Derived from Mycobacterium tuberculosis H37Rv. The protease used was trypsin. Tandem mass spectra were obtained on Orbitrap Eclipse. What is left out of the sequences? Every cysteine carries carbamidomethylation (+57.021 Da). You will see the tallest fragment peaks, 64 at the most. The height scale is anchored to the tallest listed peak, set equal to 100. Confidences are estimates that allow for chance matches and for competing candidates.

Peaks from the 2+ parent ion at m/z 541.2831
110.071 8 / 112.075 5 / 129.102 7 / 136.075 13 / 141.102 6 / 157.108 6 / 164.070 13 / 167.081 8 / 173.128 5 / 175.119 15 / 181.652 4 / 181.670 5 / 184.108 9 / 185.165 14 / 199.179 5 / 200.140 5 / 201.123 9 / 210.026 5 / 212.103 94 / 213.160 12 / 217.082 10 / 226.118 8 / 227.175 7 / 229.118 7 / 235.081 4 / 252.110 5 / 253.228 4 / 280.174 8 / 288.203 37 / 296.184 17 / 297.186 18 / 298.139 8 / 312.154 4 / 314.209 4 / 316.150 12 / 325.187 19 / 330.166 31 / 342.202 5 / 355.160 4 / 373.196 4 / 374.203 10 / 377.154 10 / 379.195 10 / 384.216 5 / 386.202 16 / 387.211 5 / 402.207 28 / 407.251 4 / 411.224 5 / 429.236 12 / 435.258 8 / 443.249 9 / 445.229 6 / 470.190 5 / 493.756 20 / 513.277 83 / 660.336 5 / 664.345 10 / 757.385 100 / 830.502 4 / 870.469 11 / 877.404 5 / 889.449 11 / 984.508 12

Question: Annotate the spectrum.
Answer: 175.119 [y(1) +R]; 288.203 [y(2) +L]; 660.336 [y(5) +QED]; 757.385 [y(6) +P]; 379.195 [y(6)++]; 870.469 [y(7) +I]; 984.508 [y(8) +N]; 212.103 [b(2) +PN]; 325.187 [b(3) +I]; 157.108 [y(1)-H2O]; 386.202 [y(3)-NH3]; 889.449 [b(8)-H2O]; 184.108 [a(2)]; 355.160 [internal PQE]; 470.190 [internal PQED]

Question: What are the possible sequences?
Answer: PNIPQEDLR, probability 0.99

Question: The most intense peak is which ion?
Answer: For m/z 757.385, the assignment is y(6): the last 6 residues (PQEDLR), charge 1+.

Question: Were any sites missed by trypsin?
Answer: Zero missed sites.

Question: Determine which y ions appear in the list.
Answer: y1, y2, y5, y6, y7 and y8.